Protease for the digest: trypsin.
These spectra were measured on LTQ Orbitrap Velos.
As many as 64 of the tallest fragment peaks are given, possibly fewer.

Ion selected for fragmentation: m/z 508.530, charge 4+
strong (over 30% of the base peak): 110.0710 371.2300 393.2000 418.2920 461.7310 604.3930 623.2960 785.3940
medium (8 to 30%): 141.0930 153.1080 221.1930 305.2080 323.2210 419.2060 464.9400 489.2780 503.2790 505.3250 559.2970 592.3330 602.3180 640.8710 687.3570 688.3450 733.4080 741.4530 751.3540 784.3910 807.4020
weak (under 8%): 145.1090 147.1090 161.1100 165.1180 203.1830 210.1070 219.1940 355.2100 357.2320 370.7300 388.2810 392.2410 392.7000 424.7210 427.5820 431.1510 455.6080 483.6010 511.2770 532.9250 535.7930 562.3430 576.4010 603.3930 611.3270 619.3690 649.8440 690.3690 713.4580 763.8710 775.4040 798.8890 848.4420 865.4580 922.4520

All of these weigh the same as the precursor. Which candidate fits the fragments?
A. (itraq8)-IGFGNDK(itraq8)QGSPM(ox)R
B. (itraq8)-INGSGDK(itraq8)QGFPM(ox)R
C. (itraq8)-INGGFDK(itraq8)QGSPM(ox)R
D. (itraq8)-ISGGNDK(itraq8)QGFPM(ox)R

Pick D, (itraq8)-ISGGNDK(itraq8)QGFPM(ox)R.

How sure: 0.99
Peak assignments:
y3++: 210.1070
y3-CH4SO: 355.2100
b1: 418.2920
y3: 419.2060
b2: 505.3250
y5-CH4SO: 559.2970
b3: 562.3430
y7++: 592.3330
b4: 619.3690
y5: 623.2960
b7++: 640.8710
y8++: 649.8440
y6-CH4SO: 687.3570
b5: 733.4080
y6: 751.3540
y12-CH4SO++: 775.4040
y12-NH3++: 798.8890
y12++: 807.4020
b6: 848.4420